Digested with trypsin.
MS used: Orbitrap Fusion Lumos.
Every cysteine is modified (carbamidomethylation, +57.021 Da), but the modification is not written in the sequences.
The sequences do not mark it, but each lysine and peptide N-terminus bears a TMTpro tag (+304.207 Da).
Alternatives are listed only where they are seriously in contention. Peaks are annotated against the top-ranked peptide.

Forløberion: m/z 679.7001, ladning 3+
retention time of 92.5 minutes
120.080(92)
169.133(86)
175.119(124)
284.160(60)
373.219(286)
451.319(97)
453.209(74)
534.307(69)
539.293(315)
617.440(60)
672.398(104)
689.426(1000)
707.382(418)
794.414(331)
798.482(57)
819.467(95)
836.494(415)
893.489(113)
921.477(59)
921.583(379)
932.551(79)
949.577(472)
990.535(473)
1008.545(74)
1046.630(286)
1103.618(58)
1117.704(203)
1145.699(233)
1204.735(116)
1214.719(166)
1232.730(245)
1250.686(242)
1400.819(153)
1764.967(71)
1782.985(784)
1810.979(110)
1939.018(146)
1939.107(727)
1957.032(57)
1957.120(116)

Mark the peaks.
175.119 y1 +R, 373.219 y3 +PT, 689.426 b3 +RID, 836.494 b4 +F, 949.577 b5 +I, 1046.630 b6 +P, 1145.699 b7 +V, 1232.730 b8 +S, 1400.819 b10 +PA, 539.293 y5-H3PO4, 707.382 y7-H3PO4, 794.414 y8-H3PO4, 893.489 y9-H3PO4, 990.535 y10-H3PO4, 1103.618 y11-H3PO4, 1250.686 y12-H3PO4, 672.398 b3-NH3, 819.467 b4-NH3, 932.551 b5-NH3, 1214.719 b8-H2O, 921.583 a5, 1117.704 a7, 1204.735 a8, 284.160 int. PVS, 120.080 imm(F)

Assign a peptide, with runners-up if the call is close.
1) RIDFIPVSPAPS[Phospho]PTR | high, 98%

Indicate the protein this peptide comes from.
P2R1A-PPP2R2A-interacting phosphatase regulator 1 (Pabir1, Q9DB52), residues 133 to 147.

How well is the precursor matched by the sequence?
Taking 679.7000 as the calculated m/z, the error equals +0.2 ppm.

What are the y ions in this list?
y1 and y3.

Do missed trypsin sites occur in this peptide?
1: after R1.